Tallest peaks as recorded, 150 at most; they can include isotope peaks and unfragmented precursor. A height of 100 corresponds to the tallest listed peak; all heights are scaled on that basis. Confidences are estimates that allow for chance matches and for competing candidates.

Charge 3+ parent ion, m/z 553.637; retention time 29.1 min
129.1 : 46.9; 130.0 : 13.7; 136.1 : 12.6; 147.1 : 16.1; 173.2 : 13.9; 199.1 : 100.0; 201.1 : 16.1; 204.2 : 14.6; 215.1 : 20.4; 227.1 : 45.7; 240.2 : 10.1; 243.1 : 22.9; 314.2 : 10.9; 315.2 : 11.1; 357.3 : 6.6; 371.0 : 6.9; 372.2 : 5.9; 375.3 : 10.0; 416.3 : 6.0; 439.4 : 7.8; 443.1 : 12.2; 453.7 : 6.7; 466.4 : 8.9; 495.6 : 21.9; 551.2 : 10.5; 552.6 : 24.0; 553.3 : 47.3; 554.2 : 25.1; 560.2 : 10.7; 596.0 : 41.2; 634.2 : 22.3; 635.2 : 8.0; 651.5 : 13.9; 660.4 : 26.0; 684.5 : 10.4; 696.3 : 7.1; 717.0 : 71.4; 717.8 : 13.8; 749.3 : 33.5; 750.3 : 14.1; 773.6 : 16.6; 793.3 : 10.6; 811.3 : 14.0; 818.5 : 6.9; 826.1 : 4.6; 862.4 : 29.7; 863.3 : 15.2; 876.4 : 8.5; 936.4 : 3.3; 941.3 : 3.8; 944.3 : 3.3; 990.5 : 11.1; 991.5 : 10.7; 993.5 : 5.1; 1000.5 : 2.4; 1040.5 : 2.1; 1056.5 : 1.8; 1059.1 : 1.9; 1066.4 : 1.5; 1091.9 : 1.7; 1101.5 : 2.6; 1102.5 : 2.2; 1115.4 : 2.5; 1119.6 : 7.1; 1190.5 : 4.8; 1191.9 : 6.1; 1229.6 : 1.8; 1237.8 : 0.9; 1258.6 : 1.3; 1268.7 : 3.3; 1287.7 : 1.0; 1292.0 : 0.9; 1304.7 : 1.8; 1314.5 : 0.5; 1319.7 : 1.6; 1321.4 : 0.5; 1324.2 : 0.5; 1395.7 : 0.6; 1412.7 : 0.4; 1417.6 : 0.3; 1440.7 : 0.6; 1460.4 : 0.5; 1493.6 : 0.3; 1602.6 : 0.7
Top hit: IILEAEKIDGGSTQGK - 99%
Chemical formula: C71H123N19O26
Explained intensity: 58%
Protein match: GTP-binding protein Rheb (rheb.S, A0A1L8FQH6)
Organism: Xenopus laevis
Neutral mass: 1657.889 Da
Residues the ladder does not order: G10-Q14
Peak identities: a2 at 199.1, y14^2 at 717.0, y1-18 at 129.1, b2 at 227.1, y12^2 at 596.0, y8 at 749.3, y9 at 862.4, y13^2 at 660.4, y7 at 634.2, y10^2 at 495.6, y15^2 at 773.6, y1 at 147.1, y9 13C at 863.3, y2 at 204.2, y8 13C at 750.3, y10 at 990.5, y3-18 at 314.2, y11^2 or y6-17 at 560.2, y11-18^2 at 551.2, y8^2 at 375.3, y7 13C at 635.2, y11 at 1119.6, y4-17 at 416.3, y12 at 1190.5, y11-18 at 1101.5, y13 at 1319.7

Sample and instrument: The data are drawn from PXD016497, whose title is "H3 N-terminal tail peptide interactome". The sample analysed here came from Xenopus laevis. Sample details: material: egg extract; extract: biotinylated H3.3 N-terminal tail peptide pull-down, streptavidin beads. Digest: trypsin. Instrument: Orbitrap Fusion (fragmentation by HCD). Fragment masses are of low resolution, good to about 0.5 m/z.